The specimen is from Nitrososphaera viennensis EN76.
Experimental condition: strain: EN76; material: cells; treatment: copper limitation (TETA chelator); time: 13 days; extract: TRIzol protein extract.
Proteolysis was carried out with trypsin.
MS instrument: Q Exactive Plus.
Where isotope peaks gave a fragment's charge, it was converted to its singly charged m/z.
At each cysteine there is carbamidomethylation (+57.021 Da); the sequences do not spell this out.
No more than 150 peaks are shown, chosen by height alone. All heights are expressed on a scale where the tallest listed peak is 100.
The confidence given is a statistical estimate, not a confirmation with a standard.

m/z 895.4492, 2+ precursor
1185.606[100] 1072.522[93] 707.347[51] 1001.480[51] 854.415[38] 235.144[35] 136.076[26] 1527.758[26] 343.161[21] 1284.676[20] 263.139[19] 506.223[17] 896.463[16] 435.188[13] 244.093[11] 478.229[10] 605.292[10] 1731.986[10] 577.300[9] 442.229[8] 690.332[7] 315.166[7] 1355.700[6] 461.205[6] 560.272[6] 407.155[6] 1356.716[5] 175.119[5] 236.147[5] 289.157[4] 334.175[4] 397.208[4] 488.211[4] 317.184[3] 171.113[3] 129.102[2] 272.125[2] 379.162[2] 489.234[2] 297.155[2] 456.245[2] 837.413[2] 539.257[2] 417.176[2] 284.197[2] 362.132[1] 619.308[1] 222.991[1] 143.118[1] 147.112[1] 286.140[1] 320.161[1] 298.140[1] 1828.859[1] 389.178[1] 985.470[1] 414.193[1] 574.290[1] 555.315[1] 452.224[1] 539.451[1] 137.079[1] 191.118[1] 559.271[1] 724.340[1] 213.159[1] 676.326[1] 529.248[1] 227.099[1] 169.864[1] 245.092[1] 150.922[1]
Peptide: YVGDAVIAFFPASYNR (near certain)
Modified residues: none
Chemical formula: C85H120N20O23
Precursor error: +0.2 ppm
Matched intensity: 83%
From protein: Putative adenylate/guanylate cyclase (NVIE_000190, A0A060HKT8)
Residues: 134-149
Organism: Nitrososphaera viennensis
Stretches of unproven order: Y1-V2, P11-A12, Y14-N15
Ion assignments: {"1185.606": "y10", "1072.522": "y9", "707.347": "y6", "1001.480": "y8", "854.415": "y7", "235.144": "a2", "136.076": "imm. Y", "1527.758": "y14", "343.161": "int VGDA", "1284.676": "y11", "263.139": "b2", "506.223": "b5", "435.188": "b4", "244.093": "int GDA", "478.229": "a5", "605.292": "b6", "577.300": "a6", "1355.700": "y12", "175.119": "y1", "236.147": "a2 isotope", "488.211": "b5-H2O", "171.113": "int AV", "272.125": "int VGD", "539.257": "y4", "417.176": "b4-H2O", "284.197": "int AVI", "143.118": "int AV-CO", "286.140": "int DAV", "320.161": "b3", "452.224": "y3", "137.079": "imm. Y isotope", "213.159": "int VI"}